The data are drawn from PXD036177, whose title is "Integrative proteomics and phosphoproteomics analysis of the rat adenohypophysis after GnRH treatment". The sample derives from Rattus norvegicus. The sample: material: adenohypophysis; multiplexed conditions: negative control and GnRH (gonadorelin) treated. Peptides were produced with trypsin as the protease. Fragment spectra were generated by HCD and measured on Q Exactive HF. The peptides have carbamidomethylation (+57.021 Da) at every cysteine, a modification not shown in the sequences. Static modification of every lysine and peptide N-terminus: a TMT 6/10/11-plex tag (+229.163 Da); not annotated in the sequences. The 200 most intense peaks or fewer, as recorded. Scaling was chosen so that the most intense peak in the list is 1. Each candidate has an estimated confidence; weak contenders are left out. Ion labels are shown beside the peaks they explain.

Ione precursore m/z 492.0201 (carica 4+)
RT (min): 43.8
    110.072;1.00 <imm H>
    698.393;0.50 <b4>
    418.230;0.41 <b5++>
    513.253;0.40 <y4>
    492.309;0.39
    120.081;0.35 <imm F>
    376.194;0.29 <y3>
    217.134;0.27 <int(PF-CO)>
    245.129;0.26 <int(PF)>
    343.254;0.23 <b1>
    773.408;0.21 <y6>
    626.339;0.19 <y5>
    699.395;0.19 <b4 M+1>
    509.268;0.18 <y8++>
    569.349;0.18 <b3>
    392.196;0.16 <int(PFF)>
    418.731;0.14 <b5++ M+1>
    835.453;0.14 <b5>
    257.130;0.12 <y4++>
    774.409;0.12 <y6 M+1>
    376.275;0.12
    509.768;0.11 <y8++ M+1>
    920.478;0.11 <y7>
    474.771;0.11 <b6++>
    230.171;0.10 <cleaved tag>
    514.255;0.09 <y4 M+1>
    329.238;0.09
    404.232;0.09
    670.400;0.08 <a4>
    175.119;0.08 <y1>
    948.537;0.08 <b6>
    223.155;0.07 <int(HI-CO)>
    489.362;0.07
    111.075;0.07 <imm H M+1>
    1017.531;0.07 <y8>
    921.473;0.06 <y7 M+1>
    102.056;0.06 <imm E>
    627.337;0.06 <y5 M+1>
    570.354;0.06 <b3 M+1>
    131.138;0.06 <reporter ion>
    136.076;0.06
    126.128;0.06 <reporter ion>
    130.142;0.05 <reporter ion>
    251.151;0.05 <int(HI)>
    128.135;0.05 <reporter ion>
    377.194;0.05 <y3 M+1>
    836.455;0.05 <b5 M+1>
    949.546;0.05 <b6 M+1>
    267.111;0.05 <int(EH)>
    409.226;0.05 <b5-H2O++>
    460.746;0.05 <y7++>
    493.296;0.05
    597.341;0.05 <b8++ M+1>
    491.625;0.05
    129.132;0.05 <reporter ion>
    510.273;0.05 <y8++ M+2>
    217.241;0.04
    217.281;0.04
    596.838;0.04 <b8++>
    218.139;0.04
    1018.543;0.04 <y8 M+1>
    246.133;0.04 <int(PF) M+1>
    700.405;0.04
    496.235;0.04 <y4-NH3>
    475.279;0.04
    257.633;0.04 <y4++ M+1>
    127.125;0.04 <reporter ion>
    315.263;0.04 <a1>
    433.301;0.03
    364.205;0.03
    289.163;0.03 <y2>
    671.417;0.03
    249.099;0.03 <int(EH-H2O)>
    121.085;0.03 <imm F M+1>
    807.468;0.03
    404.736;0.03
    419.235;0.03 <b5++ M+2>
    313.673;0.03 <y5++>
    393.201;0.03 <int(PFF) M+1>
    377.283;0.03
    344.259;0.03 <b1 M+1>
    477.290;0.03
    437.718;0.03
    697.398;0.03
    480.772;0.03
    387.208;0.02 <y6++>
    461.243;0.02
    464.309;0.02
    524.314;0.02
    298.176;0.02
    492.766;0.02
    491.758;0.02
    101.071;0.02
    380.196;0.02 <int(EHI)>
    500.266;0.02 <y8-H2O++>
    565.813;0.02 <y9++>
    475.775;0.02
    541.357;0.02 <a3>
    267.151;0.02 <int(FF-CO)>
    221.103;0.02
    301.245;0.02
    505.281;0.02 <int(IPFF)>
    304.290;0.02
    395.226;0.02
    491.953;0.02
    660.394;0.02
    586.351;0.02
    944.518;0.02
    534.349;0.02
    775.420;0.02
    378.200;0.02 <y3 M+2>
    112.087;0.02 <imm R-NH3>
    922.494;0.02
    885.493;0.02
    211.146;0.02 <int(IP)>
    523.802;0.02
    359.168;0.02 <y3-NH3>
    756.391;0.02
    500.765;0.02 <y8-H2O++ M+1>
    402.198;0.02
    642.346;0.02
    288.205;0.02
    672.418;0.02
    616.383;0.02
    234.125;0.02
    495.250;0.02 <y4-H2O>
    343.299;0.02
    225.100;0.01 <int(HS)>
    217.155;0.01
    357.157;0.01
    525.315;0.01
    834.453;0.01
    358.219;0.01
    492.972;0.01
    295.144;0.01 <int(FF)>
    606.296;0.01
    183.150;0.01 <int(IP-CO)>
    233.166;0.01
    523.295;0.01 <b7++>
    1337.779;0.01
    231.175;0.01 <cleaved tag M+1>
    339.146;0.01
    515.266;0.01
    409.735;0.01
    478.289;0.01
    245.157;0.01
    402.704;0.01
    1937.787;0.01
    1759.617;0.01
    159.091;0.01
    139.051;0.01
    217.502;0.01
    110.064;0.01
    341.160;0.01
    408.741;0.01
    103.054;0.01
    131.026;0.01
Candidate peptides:
1. LPEEHIPFFLHSNR (very strong, 99%)
Modified residues: only the fixed ones | Molecular formula: C89[13C]4H138N23[15N]O23 | Monoisotopic mass: 1964.0471 Da | Intensity explained: 78% | Protein: EGF domain-specific O-linked N-acetylglucosamine transferase (Eogt, Q5NDL0) | Species: Rattus norvegicus | Neutral mass: 1964.051 Da | Residues the ladder does not order: P2-E3